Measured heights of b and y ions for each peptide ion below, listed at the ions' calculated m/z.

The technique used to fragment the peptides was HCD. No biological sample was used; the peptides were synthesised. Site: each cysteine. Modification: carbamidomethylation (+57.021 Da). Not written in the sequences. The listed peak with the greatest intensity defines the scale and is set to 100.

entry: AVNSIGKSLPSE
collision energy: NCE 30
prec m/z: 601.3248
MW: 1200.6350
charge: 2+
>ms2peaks
1054.589	3 b11
1031.537	22 y10
917.494	19 y9
870.504	20 b9
830.462	21 y8
757.420	9 b8
717.378	69 y7
670.388	2 b7
660.356	6 y6
542.293	2 b6
532.261	2 y5
516.272	2 y10 2+
485.272	5 b5
445.229	6 y4
372.188	20 b4
332.145	100 y3
285.156	17 b3
235.092	13 y2
171.113	34 b2
148.060	16 y1

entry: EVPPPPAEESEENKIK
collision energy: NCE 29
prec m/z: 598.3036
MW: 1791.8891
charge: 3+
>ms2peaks
1370.680	7 y12
1273.627	4 y11
976.495	6 y8
847.452	11 y7
782.896	100 y14 2+
760.420	6 y6
734.370	85 y13 2+
685.844	93 y12 2+
637.317	13 y11 2+
631.377	9 y5
588.791	6 y10 2+
502.335	6 y4
424.230	7 y7 2+
260.197	6 y2
229.118	13 b2
147.113	7 y1

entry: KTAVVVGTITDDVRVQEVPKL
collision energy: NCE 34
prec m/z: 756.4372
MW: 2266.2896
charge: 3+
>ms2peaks
1398.759	4 y12
1200.647	2 b12
1067.657	6 y9
956.031	4 b18 2+
934.528	4 y17 2+
906.497	10 b17 2+
884.994	8 y16 2+
869.545	4 b9
835.460	8 y15 2+
812.488	4 y7
756.461	20 b8
713.419	4 y6
655.414	2 b7
598.392	12 b6
585.361	2 y5
534.332	8 y9 2+
499.324	24 b5
456.318	8 y4
400.255	22 b4
357.250	100 y3
301.187	8 b3
260.197	38 y2
230.150	14 b2
132.102	6 y1

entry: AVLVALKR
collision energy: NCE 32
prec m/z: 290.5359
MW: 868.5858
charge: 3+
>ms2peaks
699.488	9 y6
586.404	49 y5
487.335	100 y4
416.298	22 y3
303.214	13 y2
293.705	7 y5 2+
244.171	6 y4 2+
175.119	47 y1
171.113	10 b2

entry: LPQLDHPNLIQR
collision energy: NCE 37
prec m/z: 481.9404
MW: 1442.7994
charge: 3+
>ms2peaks
1105.611	5 y9
992.527	9 y8
915.468	1 b8
877.500	23 y7
740.441	100 y6
665.865	8 y11 2+
643.389	37 y5
617.339	8 y10 2+
567.314	1 b5
553.309	9 y9 2+
529.346	24 y4
496.767	5 y8 2+
458.238	2 b8 2+
439.254	12 y7 2+
416.262	19 y3
370.724	24 y6 2+
339.203	8 b3
303.178	15 y2
211.144	6 b2
175.119	25 y1

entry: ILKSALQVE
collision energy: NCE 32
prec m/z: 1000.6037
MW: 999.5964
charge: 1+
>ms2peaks
853.551	66 b8
774.436	63 y7
754.482	84 b7
626.424	100 b6
513.340	88 b5
442.302	40 b4
375.187	16 y3
355.270	16 b3
227.175	17 b2

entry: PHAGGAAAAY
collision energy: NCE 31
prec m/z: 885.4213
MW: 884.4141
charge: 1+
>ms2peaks
788.369	23 y9
704.347	56 b9
651.310	7 y8
633.310	77 b8
580.273	3 y7
562.273	65 b7
491.236	53 b6
420.199	21 b5
395.193	2 y4
363.178	12 b4
324.155	2 y3
306.156	26 b3
253.118	2 y2
235.119	100 b2
182.081	2 y1

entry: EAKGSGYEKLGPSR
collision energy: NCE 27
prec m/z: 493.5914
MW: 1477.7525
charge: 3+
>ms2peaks
950.458	6 b9
822.363	10 b8
693.320	5 b7
657.404	14 y6
652.828	1 b13 2+
639.844	30 y12 2+
575.796	69 y11 2+
560.785	2 b11 2+
547.285	8 y10 2+
532.275	9 b10 2+
529.309	77 y5
503.769	6 y9 2+
475.733	2 b9 2+
416.225	100 y4
393.727	5 y7 2+
386.203	3 b4
359.204	21 y3
329.206	19 y6 2+
265.158	6 y5 2+
262.151	2 y2
201.087	4 b2
180.106	2 y3 2+
175.119	5 y1